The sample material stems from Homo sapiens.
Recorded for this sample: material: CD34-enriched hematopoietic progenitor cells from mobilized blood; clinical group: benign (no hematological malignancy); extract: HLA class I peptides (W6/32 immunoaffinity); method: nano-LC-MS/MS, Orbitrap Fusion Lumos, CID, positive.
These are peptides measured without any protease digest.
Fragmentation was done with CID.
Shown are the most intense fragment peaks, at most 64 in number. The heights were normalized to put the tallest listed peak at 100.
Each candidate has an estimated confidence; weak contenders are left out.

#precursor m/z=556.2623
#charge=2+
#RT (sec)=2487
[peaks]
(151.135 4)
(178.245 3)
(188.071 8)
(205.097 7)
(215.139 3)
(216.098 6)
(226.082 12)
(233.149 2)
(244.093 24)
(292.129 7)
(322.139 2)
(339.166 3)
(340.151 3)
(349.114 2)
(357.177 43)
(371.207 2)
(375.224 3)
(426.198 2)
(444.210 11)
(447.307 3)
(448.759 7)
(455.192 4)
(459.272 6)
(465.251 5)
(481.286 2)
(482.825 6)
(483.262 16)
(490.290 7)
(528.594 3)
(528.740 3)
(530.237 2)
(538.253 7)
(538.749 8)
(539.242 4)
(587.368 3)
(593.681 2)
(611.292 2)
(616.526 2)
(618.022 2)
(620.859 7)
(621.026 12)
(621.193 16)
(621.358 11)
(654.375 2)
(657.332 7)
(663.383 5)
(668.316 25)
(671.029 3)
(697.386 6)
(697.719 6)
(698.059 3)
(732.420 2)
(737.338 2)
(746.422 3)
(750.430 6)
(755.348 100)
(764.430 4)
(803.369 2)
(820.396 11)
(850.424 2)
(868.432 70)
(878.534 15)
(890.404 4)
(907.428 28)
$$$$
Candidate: NEISGRYSW
ID confidence: 99%
Formula: C49H70N14O16
Calculated mass: 1110.5094 Da
Precursor error: +0.6 ppm
Matched intensity: 63%
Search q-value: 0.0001
From protein: T cell receptor alpha variable 19 (TRAV19, A0A0A6YYK7)
Location: 78-86
Protein's organism: Homo sapiens
Observed mass: 1110.510 Da
Residues whose order the peaks leave open: N1-E2
Fragment matches: 205.097 -> y1, 216.098 -> a2, 226.082 -> b2-H2O, 244.093 -> b2, 292.129 -> y2, 339.166 -> b3-H2O, 340.151 -> b3-NH3, 357.177 -> b3, 426.198 -> b4-H2O, 444.210 -> b4, 455.192 -> y3, 611.292 -> y4, 657.332 -> b6, 668.316 -> y5, 737.338 -> y6-H2O, 755.348 -> y6, 803.369 -> b7-NH3, 820.396 -> b7, 850.424 -> y7-H2O, 868.432 -> y7, 890.404 -> b8-NH3, 907.428 -> b8